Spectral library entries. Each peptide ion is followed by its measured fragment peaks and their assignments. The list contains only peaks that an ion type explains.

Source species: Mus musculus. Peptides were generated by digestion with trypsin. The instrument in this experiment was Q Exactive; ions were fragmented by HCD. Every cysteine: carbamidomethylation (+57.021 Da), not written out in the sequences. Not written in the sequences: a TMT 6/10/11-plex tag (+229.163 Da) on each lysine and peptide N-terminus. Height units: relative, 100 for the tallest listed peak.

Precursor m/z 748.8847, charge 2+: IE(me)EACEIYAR
[102.056 6] imm E;
[112.087 4] imm R-NH3;
[133.043 4] imm C(cam);
[136.076 18] imm Y;
[158.093 10] y1-NH3;
[175.119 34] y1;
[207.113 5] YA-CO internal;
[229.130 8] y2-NH3;
[230.170 100] cleaved tag;
[232.075 2] AC internal;
[235.108 4] YA internal;
[246.156 5] y2;
[273.108 2] E(me)E internal;
[290.081 6] CE internal;
[315.260 21] a1;
[343.255 23] b1;
[344.145 2] E(me)EA internal;
[361.117 3] EAC internal;
[392.193 7] y3-NH3;
[403.165 4] CEI internal;
[409.220 5] y3;
[486.313 12] b2;
[522.304 16] y4;
[587.359 4] a3;
[615.356 19] b3;
[651.346 2] y5;
[686.392 14] b4;
[811.377 2] y6;
[818.428 3] a5;
[846.423 9] b5;
[882.414 12] y7;
[947.470 5] a6;
[975.466 30] b6;
[1011.457 3] y8;
[1088.554 6] b7;
[1154.517 10] y9;
[1251.609 2] b8
Confidence: highly likely

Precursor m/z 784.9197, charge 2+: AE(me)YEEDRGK
[230.171 100] cleaved tag;
[273.213 43] a1;
[301.208 53] b1;
[376.276 15] y1;
[416.271 9] a2;
[433.299 29] y2;
[444.266 26] b2;
[568.775 5] b7++;
[572.374 6] y3-NH3;
[579.336 7] a3;
[589.399 48] y3;
[607.331 5] b3;
[704.427 16] y4;
[736.371 27] b4;
[775.917 6] p-H2O++;
[776.409 40] p-NH3++;
[816.446 5] y5-NH3;
[833.468 5] y5;
[865.413 15] b5;
[980.443 30] b6;
[1268.635 5] y8
Confidence: highly likely

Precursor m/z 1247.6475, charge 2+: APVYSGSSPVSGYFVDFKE
[120.081 10] imm F;
[136.076 5] imm Y;
[169.134 9] PV-CO internal;
[197.129 9] PV internal;
[230.171 100] cleaved tag;
[263.106 3] DF internal;
[272.126 2] SSP internal;
[273.213 28] a1;
[301.208 48] b1;
[341.183 3] PVSG internal;
[398.260 4] b2;
[469.332 10] a3;
[497.330 14] b3;
[505.321 5] y2;
[632.399 4] a4;
[652.387 32] y3;
[660.393 8] b4;
[767.417 8] y4;
[891.477 4] b7;
[978.513 3] b8;
[1013.559 4] y6
Confidence: almost certain